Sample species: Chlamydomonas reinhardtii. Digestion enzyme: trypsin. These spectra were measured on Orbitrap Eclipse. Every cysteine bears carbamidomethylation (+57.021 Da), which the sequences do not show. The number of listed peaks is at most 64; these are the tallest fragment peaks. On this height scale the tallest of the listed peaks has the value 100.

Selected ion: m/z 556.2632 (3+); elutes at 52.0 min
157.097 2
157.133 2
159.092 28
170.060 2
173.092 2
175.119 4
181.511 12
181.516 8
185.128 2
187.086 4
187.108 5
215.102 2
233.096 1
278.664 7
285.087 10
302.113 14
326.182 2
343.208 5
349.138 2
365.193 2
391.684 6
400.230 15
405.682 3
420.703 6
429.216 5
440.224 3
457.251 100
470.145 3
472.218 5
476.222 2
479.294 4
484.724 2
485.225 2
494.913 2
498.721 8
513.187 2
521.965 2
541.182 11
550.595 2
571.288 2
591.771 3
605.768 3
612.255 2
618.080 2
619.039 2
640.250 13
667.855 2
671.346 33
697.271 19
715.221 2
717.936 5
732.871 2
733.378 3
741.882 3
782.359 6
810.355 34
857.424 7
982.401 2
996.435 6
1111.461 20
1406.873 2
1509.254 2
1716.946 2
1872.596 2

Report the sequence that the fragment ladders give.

Taking the precursor at m/z 556.2632 with its charge of 3+, we get a neutral mass of 1665.768 Da.

y ladder (C-terminus first), start = water + proton (19.018):
y1 175.119: +156.101 = R
y3 343.208: +168.089 = a gap, perhaps A + P
y4 400.230: +57.022 = G
y5 457.251: +57.021 = G
y7 671.346: +214.095 = a gap, perhaps D + V
y8 857.424: +186.078 = W
Intact peptide (MH+) less the final y ion: 809.35 = a stretch that the mass alone does not identify

b series, read from the N-terminus, starting from a proton (1.007):
b? 470.145: +469.138 = a stretch that the mass alone does not identify
b? 541.182: +71.037 = A
b? 640.250: +99.068 = V
b? 697.271: +57.021 = G
b? 810.355: +113.084 = L/I
b? 996.435: +186.080 = W
b? 1111.461: +115.026 = D

Across the two ladders, b 1111.461 to the complement of y 457.251: 99.07 = V

Result: {469.138}AVGLWDVGG{168.089}R, incomplete where a mass is shown. L is written for L/I.

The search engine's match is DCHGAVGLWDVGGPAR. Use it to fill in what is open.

The gap of 469.138 is DC(cam)HG, calculated 469.138.
The gap of 168.089 is PA, calculated 168.090.
Peptide mass: 1665.768 Da (calculated).

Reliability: 0.99
Annotation: 175.12 = y1, 343.21 = y3, 400.23 = y4, 457.25 = y5, 278.66 = y6++, 671.35 = y7, 857.42 = y8, 429.22 = y8++, 470.15 = b4, 541.18 = b5, 640.25 = b6, 697.27 = b7, 349.14 = b7++, 810.36 = b8, 405.68 = b8++, 996.44 = b9, 498.72 = b9++, 1111.46 = b10, 605.77 = b11++, 326.18 = y3-NH3, 440.22 = y5-NH3, 420.70 = y8-NH3++, 513.19 = a5, 612.26 = a6, 782.36 = a8, 157.10 = internal VG, 187.11 = internal DV-CO, 215.10 = internal DV, 302.11 = internal WD, 365.19 = internal HGAV, 472.22 = internal GLWD, 159.09 = W immonium